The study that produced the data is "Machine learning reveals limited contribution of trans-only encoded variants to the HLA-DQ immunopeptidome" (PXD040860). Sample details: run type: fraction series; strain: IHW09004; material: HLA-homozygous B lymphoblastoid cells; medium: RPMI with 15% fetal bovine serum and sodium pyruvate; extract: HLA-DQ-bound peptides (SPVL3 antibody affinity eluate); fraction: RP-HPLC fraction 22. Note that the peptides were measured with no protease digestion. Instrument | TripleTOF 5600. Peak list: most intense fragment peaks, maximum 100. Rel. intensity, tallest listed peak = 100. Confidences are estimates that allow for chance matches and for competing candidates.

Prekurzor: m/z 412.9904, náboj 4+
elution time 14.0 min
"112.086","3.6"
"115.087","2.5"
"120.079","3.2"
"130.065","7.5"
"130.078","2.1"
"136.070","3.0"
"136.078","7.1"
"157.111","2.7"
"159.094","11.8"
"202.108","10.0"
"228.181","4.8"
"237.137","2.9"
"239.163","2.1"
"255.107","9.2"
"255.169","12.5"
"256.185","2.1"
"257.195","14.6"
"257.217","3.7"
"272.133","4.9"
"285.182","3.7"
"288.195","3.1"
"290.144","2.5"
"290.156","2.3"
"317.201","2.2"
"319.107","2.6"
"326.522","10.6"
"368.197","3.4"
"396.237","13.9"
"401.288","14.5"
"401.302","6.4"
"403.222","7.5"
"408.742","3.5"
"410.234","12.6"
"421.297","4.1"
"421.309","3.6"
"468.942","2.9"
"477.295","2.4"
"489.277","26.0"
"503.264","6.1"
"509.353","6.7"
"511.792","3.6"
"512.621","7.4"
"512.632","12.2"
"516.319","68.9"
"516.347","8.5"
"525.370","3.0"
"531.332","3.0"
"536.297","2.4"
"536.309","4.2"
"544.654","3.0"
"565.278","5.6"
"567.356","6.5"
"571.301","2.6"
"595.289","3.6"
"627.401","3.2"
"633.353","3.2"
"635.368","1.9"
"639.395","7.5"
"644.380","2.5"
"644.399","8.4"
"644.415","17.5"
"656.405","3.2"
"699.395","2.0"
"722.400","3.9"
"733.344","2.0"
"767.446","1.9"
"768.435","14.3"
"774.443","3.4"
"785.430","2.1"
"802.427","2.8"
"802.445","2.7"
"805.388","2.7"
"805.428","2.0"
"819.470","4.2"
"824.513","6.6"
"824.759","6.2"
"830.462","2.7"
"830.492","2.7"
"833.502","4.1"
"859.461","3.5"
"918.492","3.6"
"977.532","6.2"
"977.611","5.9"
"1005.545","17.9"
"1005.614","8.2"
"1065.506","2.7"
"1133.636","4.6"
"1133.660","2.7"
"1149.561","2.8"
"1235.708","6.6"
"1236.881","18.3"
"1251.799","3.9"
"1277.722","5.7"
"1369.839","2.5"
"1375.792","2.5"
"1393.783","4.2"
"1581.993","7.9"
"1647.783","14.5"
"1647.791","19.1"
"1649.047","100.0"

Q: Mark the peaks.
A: 112.086 = Imm-R-NH3, 120.079 = b2-NH3^2, 136.078 = Imm-Y, 159.094 = Imm-W, 228.181 = a2, 255.169 = b4^2, 401.288 = y3, 408.742 = precursor-NH3^4, 410.234 = b6^2, 516.319 = y4, 644.415 = y5, 656.405 = b5, 802.427 = b6-NH3, 819.470 = b6, 830.492 = y6, 1005.545 = b7, 1133.636 = b8, 1393.783 = y10

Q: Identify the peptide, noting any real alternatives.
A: RVPRFYWKDRLL - high

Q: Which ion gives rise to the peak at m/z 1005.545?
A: Ion: b7. m/z: 1005.545. Corresponds to the first 7 residues (RVPRFYW), charge 1+.

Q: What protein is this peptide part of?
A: Beta-galactosidase (GLB1, P16278), residues 59 to 70.

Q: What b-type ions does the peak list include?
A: b4, b5, b6, b7 and b8.

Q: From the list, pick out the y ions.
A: y3, y4, y5, y6 and y10.